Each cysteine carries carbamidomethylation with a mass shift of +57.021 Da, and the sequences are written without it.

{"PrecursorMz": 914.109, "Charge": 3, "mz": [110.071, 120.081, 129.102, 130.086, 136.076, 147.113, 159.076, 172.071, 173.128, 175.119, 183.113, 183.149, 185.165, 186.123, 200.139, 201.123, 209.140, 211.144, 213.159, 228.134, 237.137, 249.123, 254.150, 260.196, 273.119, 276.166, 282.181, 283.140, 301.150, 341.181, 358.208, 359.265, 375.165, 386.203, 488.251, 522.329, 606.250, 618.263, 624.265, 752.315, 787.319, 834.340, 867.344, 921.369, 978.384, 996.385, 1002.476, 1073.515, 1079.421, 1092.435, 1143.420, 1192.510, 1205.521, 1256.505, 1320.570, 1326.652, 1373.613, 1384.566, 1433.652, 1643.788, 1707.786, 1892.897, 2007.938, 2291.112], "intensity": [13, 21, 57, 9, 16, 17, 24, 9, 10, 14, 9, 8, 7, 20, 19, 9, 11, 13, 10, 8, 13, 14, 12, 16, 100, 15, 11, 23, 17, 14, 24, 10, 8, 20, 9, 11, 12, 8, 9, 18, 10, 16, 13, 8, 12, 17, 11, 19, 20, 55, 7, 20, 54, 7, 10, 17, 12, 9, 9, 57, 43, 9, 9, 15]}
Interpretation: TGNIFTVDGKPLLQLM(ox)EDEW(diox)ETR, 85%
Modifications: oxidation on M16 and dioxidation on W20
Chemical formula: C119H186N30O42S
Theoretical neutral mass: 2739.3062 Da
Bonds covered: 14 of 22
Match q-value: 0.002
Fragment assignments:
immonium F 120.081
b2 159.076
y1 175.119
b3 273.119
y2 276.166
DGK internal 301.150
a4 358.208
b4 386.203
y4-NH3 606.250
y5 752.315
y6 867.344
y7-H2O 978.384
y7 996.385
y8-CH4SO 1079.421
y8 1143.420
y9-CH4SO 1192.510
y9 1256.505
y10-CH4SO 1320.570
y10 1384.566
y11-CH4SO 1433.652
y13-CH4SO 1643.788
y13 1707.786
y15 1892.897
y16 2007.938
y19-CH4SO 2291.112

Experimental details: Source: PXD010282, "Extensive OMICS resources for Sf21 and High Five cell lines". Species listed for the study: Spodoptera frugiperda and Trichoplusia ni. Proteins were cut into peptides with trypsin. Fragment m/z values are singly charged equivalents where a charge could be assigned, and as recorded otherwise.